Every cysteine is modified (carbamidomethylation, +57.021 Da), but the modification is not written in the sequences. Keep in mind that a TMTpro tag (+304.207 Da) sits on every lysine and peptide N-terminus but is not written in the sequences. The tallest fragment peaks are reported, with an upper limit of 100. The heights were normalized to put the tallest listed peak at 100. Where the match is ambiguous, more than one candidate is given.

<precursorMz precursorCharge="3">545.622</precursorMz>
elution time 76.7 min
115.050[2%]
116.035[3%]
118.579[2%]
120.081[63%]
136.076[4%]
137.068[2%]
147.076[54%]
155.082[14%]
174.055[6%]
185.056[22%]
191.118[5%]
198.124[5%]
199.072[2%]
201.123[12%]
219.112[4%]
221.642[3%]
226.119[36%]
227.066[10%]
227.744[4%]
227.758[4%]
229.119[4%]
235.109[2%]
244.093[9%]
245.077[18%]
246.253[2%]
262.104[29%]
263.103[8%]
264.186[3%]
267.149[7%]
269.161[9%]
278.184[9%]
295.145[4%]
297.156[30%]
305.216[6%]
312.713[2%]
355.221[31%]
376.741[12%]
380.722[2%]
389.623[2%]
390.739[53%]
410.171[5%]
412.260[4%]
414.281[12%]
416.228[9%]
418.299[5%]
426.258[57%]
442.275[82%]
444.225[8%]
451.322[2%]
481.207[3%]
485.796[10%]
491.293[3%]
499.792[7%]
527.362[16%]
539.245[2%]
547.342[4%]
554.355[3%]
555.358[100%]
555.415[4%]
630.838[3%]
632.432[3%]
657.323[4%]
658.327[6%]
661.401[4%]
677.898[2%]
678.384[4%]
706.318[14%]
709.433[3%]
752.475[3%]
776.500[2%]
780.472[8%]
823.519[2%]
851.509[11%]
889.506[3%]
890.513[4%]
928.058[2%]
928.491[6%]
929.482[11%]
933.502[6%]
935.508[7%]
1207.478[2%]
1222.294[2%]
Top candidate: HIPGAAFFDIDQ
Confidence in the match: 0.99
Alternatives: none found
PTMs: only the fixed ones
Formula: C70[13C]7H112N16[15N]2O21
Theoretical neutral mass: 1633.8425 Da
Matched intensity: 76%
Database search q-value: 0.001
From protein: 3-mercaptopyruvate sulfurtransferase (MPST, P25325)
Residues: 53-64
Protein's organism: Homo sapiens
Order not fixed by the main ion series: P3-G4, F8-D9
What each peak is: Imm-F (120.081) | y1 (147.076) | int(PG) (155.082) | int(AF-CO) (191.118) | int(DI-CO) (201.123) | int(AF) (219.112) | b1++ (221.642) | int(PGA) (226.119) | int(DI) (229.119) | int(FD-CO) (235.109) | y2-H2O (244.093) | y2-NH3 (245.077) | y2 (262.104) | int(FD) (263.103) | int(FF-CO) (267.149) | b2++ (278.184) | int(FF) (295.145) | int(PGAA) (297.156) | intact tag (305.216) | b4++ (355.221) | b5++ (390.739) | int(FFD) (410.171) | a1 (414.281) | b6++ (426.258) | b1 (442.275) | int(PGAAF) (444.225) | int(AFFD) (481.207) | b7++ (499.792) | a2 (527.362) | b2 (555.358) | b9++ (630.838) | b10-H2O++ (678.384) | b4 (709.433) | a5 (752.475) | b5 (780.472) | a6 (823.519) | b6 (851.509)

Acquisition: The sample comes from Homo sapiens. Experimental condition: material: cells. The peptides result from digestion with trypsin. Fragmentation = HCD.